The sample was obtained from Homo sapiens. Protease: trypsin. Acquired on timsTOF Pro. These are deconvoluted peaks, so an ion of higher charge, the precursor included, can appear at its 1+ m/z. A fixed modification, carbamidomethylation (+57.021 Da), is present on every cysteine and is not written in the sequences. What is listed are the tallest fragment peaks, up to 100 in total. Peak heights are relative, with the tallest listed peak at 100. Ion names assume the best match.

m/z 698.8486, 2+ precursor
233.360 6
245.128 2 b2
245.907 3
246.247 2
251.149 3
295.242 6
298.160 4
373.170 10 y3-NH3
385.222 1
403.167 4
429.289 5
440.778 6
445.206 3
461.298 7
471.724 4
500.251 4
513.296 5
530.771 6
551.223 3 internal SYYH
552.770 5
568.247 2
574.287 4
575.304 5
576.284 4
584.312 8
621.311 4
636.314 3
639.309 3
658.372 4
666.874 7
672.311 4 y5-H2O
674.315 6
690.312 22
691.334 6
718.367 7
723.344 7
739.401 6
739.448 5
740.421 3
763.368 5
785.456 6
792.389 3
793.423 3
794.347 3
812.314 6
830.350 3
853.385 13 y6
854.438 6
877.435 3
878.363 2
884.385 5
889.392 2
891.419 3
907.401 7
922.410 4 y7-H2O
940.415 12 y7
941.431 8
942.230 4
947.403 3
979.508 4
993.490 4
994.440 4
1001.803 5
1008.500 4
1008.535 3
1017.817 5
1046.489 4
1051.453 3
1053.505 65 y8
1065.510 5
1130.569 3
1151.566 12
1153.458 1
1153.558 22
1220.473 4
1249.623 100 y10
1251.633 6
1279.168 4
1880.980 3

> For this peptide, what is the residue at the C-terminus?
Lysine, symbol K.

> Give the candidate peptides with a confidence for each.
- FPVLSYYHQDK: very strong

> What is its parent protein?
Phosphatidylinositol-3,5-bisphosphate 3-phosphatase MTMR6 (MTMR6, Q9Y217), residues 186 to 196.

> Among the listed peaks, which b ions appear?
b2.

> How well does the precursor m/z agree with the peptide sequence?
The error is +0.2 ppm relative to the theoretical m/z of 698.8484.

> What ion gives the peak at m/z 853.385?
The ion at m/z 853.385 is y6, corresponding to the last 6 residues (YYHQDK), charge 1+.